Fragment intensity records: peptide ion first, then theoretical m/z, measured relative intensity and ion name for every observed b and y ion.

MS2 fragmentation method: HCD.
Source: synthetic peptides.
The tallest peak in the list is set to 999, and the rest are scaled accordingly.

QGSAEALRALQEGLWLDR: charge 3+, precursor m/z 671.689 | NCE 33
<peaks>
175.119 999 = y1
186.087 60 = b2
403.230 165 = y3
589.309 331 = y4
678.873 319 = y11 2+
735.415 240 = y12 2+
759.415 512 = y6
770.933 881 = y13 2+
835.455 686 = y14 2+
870.973 337 = y15 2+
888.457 314 = y7
914.489 829 = y16 2+
943.000 629 = y17 2+
1016.516 182 = y8
1129.600 188 = y9
</peaks>

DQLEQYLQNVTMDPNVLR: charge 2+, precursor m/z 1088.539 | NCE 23
<peaks>
175.119 115 = y1
244.093 115 = b2
288.203 184 = y2
357.177 104 = b3
387.271 41 = y3
486.219 139 = b4
501.314 9 = y4
598.367 842 = y5
614.278 154 = b5
713.394 915 = y6
777.341 318 = b6
844.435 297 = y7
845.933 99 = y14 2+
890.425 338 = b7
910.454 75 = y15 2+
945.482 999 = y8
966.996 77 = y16 2+
1018.484 213 = b8
1031.025 17 = y17 2+
1044.551 216 = y9
1132.527 145 = b9
1158.594 405 = y10
1231.595 609 = b10
1286.652 383 = y11
1332.643 116 = b11
1399.736 228 = y12
1463.683 125 = b12
1562.800 106 = y13
1578.710 100 = b13
1690.858 48 = y14
1819.901 9 = y15
1888.875 8 = b16
</peaks>

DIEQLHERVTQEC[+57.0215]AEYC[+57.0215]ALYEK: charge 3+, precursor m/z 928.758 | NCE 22
<peaks>
147.113 206 = y1
229.118 162 = b2
276.155 323 = y2
439.219 321 = y3
560.791 137 = b9 2+
599.304 146 = b5
611.315 183 = b10 2+
675.344 227 = b11 2+
739.865 426 = b12 2+
783.371 201 = y6
819.881 436 = b13 2+
855.399 480 = b14 2+
919.921 999 = b15 2+
946.434 367 = y7
960.435 245 = y15 2+
1001.452 288 = b16 2+
1024.956 380 = y16 2+
1075.476 287 = y8
1093.486 554 = y17 2+
1116.986 257 = b18 2+
1120.575 151 = b9
1146.514 198 = y9
1173.528 381 = b19 2+
1214.057 154 = y19 2+
1255.060 233 = b20 2+
1278.578 203 = y20 2+
1306.544 168 = y10
1319.581 133 = b21 2+
</peaks>

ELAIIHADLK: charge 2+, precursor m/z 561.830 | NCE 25
<peaks>
147.113 147 = y1
243.134 345 = b2
260.197 999 = y2
292.164 6 = y5 2+
314.171 400 = b3
348.706 49 = y6 2+
375.224 50 = y3
405.248 101 = y7 2+
427.255 182 = b4
440.766 426 = y8 2+
446.261 147 = y4
497.308 160 = y9 2+
540.339 51 = b5
583.320 535 = y5
677.398 55 = b6
696.404 769 = y6
748.435 26 = b7
809.488 354 = y7
863.462 419 = b8
880.525 610 = y8
976.546 60 = b9
993.609 8 = y9
</peaks>

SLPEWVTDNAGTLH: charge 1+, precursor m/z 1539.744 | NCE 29
<peaks>
156.077 257 = y1
427.230 380 = y4
498.267 377 = y5
612.310 804 = y6
613.298 200 = b5
712.366 162 = b6
727.337 313 = y7
828.385 826 = y8
927.453 310 = y9
1113.521 610 = b10
1113.532 610 = y10
1271.590 241 = b12
1339.628 999 = y12
1384.674 197 = b13
</peaks>

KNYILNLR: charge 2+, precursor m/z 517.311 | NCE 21
<peaks>
175.119 57 = y1
243.145 88 = b2
288.203 23 = y2
396.242 18 = y6 2+
402.246 88 = y3
406.208 74 = b3
453.264 26 = y7 2+
515.330 294 = y4
519.293 120 = b4
628.414 204 = y5
632.377 43 = b5
791.477 402 = y6
859.504 24 = b7
905.520 999 = y7
</peaks>

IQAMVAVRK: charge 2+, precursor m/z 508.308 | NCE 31
<peaks>
147.113 158 = y1
242.150 459 = b2
303.214 20 = y2
313.187 223 = b3
402.282 44 = y3
451.766 85 = y8 2+
473.319 191 = y4
572.388 192 = y5
774.465 999 = y7
902.524 91 = y8
</peaks>

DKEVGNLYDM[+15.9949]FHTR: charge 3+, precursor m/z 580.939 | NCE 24
<peaks>
175.119 63 = y1
207.116 45 = y3 2+
244.129 327 = b2
276.167 152 = y2
280.651 30 = y4 2+
322.156 16 = b6 2+
354.168 171 = y5 2+
373.172 321 = b3
378.698 43 = b7 2+
411.682 127 = y6 2+
413.226 168 = y3
460.230 15 = b8 2+
472.240 241 = b4
493.213 222 = y7 2+
517.743 40 = b9 2+
529.262 31 = b5
549.755 154 = y8 2+
591.261 41 = b10 2+
606.777 106 = y9 2+
635.288 846 = y10 2+
643.305 109 = b6
684.822 826 = y11 2+
707.329 127 = y5
733.324 74 = b12 2+
749.343 999 = y12 2+
756.389 211 = b7
783.848 18 = b13 2+
822.356 363 = y6
919.452 29 = b8
985.420 220 = y7
1034.479 97 = b9
1098.504 34 = y8
1181.514 15 = b10
1212.547 7 = y9
1269.568 23 = y10
1328.583 12 = b11
</peaks>

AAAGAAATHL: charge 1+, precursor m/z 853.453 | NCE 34
<peaks>
143.081 28 = b2
214.119 45 = b3
269.161 999 = y2
271.140 226 = b4
342.177 386 = b5
370.208 456 = y3
413.214 374 = b6
441.246 272 = y4
484.251 134 = b7
512.283 162 = y5
583.320 42 = y6
585.299 146 = b8
640.341 101 = y7
711.378 70 = y8
722.358 158 = b9
782.416 37 = y9
</peaks>

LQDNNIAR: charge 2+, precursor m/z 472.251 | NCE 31
<peaks>
175.119 164 = y1
242.150 183 = b2
246.156 140 = y2
357.177 44 = b3
359.240 45 = y3
415.709 88 = y7 2+
473.283 65 = y4
587.326 177 = y5
702.353 999 = y6
830.411 212 = y7
</peaks>

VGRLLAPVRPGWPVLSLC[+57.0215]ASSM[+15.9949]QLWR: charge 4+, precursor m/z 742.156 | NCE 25
<peaks>
157.097 86 = b2
175.119 514 = y1
361.198 746 = y2
418.708 140 = y6 2+
434.931 65 = b12 3+
462.224 198 = y7 2+
467.282 159 = b13 3+
474.282 139 = y3
481.817 98 = b9 2+
497.742 145 = y8 2+
500.305 162 = b14 3+
538.000 154 = b15 3+
567.010 231 = b16 3+
577.758 267 = y9 2+
602.341 200 = y4
634.300 89 = y10 2+
651.893 503 = b12 2+
734.358 167 = y12 2+
749.376 260 = y5
749.954 999 = b14 2+
806.496 630 = b15 2+
836.408 401 = y6
850.012 729 = b16 2+
869.142 117 = b24 3+
906.554 845 = b17 2+
923.440 693 = y7
925.458 150 = y15 2+
986.569 193 = b18 2+
994.477 431 = y8
1022.088 224 = b19 2+
1154.508 353 = y9
</peaks>